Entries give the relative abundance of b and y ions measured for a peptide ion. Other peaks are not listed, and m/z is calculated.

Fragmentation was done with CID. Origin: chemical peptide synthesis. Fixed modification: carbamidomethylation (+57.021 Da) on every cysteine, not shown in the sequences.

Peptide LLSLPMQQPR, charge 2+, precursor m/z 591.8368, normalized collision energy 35
-----
175.119 (6) [y1],
227.175 (65) [b2],
272.172 (45) [y2],
314.207 (104) [b3],
330.168 (3) [y5²⁺],
378.695 (227) [y6²⁺],
400.230 (42) [y3],
427.292 (80) [b4],
435.237 (86) [y7²⁺],
478.753 (147) [y8²⁺],
524.344 (23) [b5],
528.289 (37) [y4],
535.295 (25) [y9²⁺],
655.385 (38) [b6],
659.329 (29) [y5],
756.382 (999) [y6],
783.443 (12) [b7],
869.466 (65) [y7],
911.502 (30) [b8],
956.498 (250) [y8],
1008.555 (10) [b9],
1069.582 (1) [y9]
-----

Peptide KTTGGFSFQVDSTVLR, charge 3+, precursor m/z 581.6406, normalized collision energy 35
-----
175.119 (49) [y1],
194.139 (3) [y3²⁺],
223.124 (11) [b5²⁺],
230.150 (22) [b2],
288.179 (119) [y5²⁺],
288.203 (119) [y2],
296.658 (59) [b6²⁺],
331.198 (27) [b3],
340.174 (16) [b7²⁺],
345.693 (51) [y6²⁺],
387.271 (216) [y3],
388.219 (54) [b4],
395.227 (134) [y7²⁺],
413.708 (113) [b8²⁺],
445.241 (69) [b5],
459.256 (242) [y8²⁺],
477.738 (436) [b9²⁺],
488.319 (303) [y4],
527.272 (954) [b10²⁺],
532.790 (163) [y9²⁺],
575.351 (720) [y5],
576.306 (105) [y10²⁺],
584.785 (13) [b11²⁺],
592.309 (213) [b6],
628.301 (317) [b12²⁺],
649.841 (166) [y11²⁺],
678.825 (149) [b13²⁺],
679.341 (212) [b7],
690.378 (999) [y6],
706.862 (98) [y13²⁺],
728.359 (184) [b14²⁺],
757.386 (170) [y14²⁺],
784.901 (124) [b15²⁺],
789.446 (699) [y7],
807.910 (691) [y15²⁺],
826.409 (295) [b8],
917.505 (100) [y8],
954.468 (254) [b9],
1053.536 (30) [b10],
1064.573 (6) [y9],
1151.605 (3) [y10],
1168.563 (7) [b11]
-----

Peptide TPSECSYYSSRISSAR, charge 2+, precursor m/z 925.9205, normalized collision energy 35
-----
286.140 (13) [b3],
333.188 (24) [y3],
415.182 (47) [b4],
420.220 (93) [y4],
432.238 (39) [y8²⁺],
513.770 (37) [y9²⁺],
533.304 (135) [y5],
575.213 (46) [b5],
595.302 (98) [y10²⁺],
638.818 (63) [y11²⁺],
662.245 (37) [b6],
689.405 (29) [y6],
716.314 (143) [b12²⁺],
718.833 (999) [y12²⁺],
759.830 (112) [b13²⁺],
776.437 (42) [y7],
783.354 (154) [y13²⁺],
803.346 (125) [b14²⁺],
825.308 (34) [b7],
826.870 (809) [y14²⁺],
838.865 (68) [b15²⁺],
863.469 (83) [y8],
875.397 (235) [y15²⁺],
988.372 (34) [b8],
1026.533 (43) [y9],
1075.404 (20) [b9],
1162.436 (15) [b10],
1189.596 (75) [y10],
1276.628 (48) [y11],
1318.537 (70) [b11],
1431.621 (58) [b12],
1436.659 (2) [y12],
1518.653 (28) [b13],
1565.701 (21) [y13],
1605.685 (36) [b14],
1652.733 (23) [y14],
1676.722 (233) [b15]
-----

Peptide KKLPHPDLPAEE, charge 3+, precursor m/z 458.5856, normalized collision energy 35
-----
129.102 (1) [b2²⁺],
148.060 (144) [y1],
234.171 (1) [b4²⁺],
257.197 (3) [b2],
277.103 (35) [y2],
302.700 (8) [b5²⁺],
348.140 (2) [y3],
370.281 (12) [b3],
408.740 (1) [b7²⁺],
445.193 (23) [y4],
454.211 (1) [y8²⁺],
465.282 (17) [b8²⁺],
467.334 (4) [b4],
513.808 (16) [b9²⁺],
549.327 (299) [b10²⁺],
558.277 (28) [y5],
559.280 (7) [y10²⁺],
604.393 (18) [b5],
613.848 (999) [b11²⁺],
623.327 (19) [y11²⁺],
673.304 (2) [y6],
701.446 (4) [b6],
770.357 (14) [y7],
816.473 (6) [b7],
929.557 (1) [b8]
-----